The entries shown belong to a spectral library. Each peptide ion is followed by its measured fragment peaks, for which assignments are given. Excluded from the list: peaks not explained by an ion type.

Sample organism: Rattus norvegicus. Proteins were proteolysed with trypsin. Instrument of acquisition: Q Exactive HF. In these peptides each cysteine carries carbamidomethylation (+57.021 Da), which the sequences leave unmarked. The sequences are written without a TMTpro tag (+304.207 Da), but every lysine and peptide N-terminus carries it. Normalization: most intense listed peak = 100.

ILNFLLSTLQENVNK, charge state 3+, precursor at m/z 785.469
120.081	54	imm F
187.144	3	int TL-CO
197.128	3	int TL-H2O
200.140	3	int LN-CO
201.123	4	int LS
215.139	6	int TL
228.134	6	int LN
242.150	6	int LQ
244.093	3	int EN
258.108	5	int QE
305.214	13	intact tag
390.304	3	a1
418.299	15	b1
451.320	37	y1
531.382	8	b2
548.337	5	y2-NH3
565.363	45	y2
645.426	41	b3
664.432	12	y3
764.500	5	a4
778.474	18	y4
792.494	100	b4
877.584	3	a5
890.491	5	y5-NH3
905.578	78	b5
907.517	15	y5
1018.552	8	y6-NH3
1018.662	33	b6
1035.577	10	y6
1087.685	6	b7-H2O
1105.698	5	b7
1131.636	4	y7-NH3
1148.659	3	y7
1188.731	14	b8-H2O
1301.813	3	b9-H2O
Probability: 99%